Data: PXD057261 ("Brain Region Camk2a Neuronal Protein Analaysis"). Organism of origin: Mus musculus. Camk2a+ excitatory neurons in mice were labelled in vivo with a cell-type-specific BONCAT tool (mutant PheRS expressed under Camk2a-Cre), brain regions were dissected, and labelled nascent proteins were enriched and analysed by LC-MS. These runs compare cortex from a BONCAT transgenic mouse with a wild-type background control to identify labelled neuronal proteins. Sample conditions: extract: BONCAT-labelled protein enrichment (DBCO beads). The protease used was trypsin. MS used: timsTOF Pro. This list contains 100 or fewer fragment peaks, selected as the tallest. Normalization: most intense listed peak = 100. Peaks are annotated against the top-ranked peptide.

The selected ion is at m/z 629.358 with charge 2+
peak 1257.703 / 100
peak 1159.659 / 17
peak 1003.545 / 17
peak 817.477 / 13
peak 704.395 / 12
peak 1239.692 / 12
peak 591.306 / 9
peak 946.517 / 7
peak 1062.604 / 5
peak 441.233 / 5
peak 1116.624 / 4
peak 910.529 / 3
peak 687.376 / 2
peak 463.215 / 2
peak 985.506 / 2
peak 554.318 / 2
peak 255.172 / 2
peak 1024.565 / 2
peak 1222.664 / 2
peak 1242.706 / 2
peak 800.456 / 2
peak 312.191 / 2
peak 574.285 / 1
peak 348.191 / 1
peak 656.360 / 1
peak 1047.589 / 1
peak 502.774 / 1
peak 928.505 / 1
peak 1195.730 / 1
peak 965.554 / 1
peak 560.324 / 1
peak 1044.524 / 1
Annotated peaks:
1257.703,p
1003.545,y9
817.477,y7
704.395,y6
591.306,y5
946.517,y8
441.233,b4
1116.624,y10
910.529,b8
687.376,y6-NH3
463.215,y4
554.318,b5
255.172,b2
1024.565,b9
800.456,y7-NH3
312.191,b3
574.285,y5-NH3
348.191,y3
928.505,y8-H2O
First choice: [+27.9949]-LLGELLKDNSK
Posterior probability: 90%
Modified residues: formylation on the N-terminus | Chemical formula: C55H96N14O19 | Monoisotopic mass: 1256.6976 Da | Explained intensity: 79% | Bond coverage: 9 of 10 | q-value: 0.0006 | Source protein: Transaldolase (Taldo1, Q93092) | Species: Mus musculus | Measured neutral mass: 1256.701 Da